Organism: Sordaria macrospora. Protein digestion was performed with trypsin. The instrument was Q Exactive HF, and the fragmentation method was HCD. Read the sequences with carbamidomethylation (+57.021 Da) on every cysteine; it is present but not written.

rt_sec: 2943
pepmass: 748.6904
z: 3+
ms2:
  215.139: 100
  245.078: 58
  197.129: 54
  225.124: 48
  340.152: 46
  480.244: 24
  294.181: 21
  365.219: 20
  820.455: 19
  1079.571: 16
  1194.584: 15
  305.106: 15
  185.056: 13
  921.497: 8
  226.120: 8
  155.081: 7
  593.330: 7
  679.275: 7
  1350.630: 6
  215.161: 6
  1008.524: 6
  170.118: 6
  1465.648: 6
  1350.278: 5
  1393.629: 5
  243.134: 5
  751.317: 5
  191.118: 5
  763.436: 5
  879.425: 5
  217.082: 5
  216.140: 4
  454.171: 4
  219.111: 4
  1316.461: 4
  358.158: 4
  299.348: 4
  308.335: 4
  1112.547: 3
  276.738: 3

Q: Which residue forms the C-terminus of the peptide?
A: Lysine, K.

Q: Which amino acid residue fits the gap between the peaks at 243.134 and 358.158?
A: The difference is 115.024, which corresponds to aspartate (D), residue mass 115.027.

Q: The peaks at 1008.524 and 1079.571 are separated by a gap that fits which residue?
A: Subtraction gives 71.047, which matches the residue mass of alanine (A) (71.037).

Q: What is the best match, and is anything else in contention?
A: EIDEPGAGSGHDASTGGLLDAFK
Certainty: 0.99
Not ruled out: none

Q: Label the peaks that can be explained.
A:
| m/z | ion |
|---|---|
| 215.139 | a2 |
| 245.078 | int DE |
| 225.124 | b2-H2O |
| 340.152 | b3-H2O |
| 480.244 | y4 |
| 294.181 | y2 |
| 365.219 | y3 |
| 820.455 | y8 |
| 1079.571 | y11 |
| 1194.584 | y12 |
| 921.497 | y9 |
| 226.120 | int PGA |
| 155.081 | int PG |
| 593.330 | y5 |
| 1008.524 | y10 |
| 243.134 | b2 |
| 751.317 | b8-H2O |
| 191.118 | int AF-CO |
| 763.436 | y7 |
| 879.425 | y19^2 |
| 217.082 | int DE-CO |
| 219.111 | int AF |
| 358.158 | b3 |

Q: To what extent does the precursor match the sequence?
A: The mass error is +6.7 ppm, as the calculated m/z is 748.6853.

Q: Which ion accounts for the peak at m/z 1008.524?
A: The signal at m/z 1008.524 corresponds to y10, namely the last 10 residues (STGGLLDAFK), charge 1+.

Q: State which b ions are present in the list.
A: b2 and b3.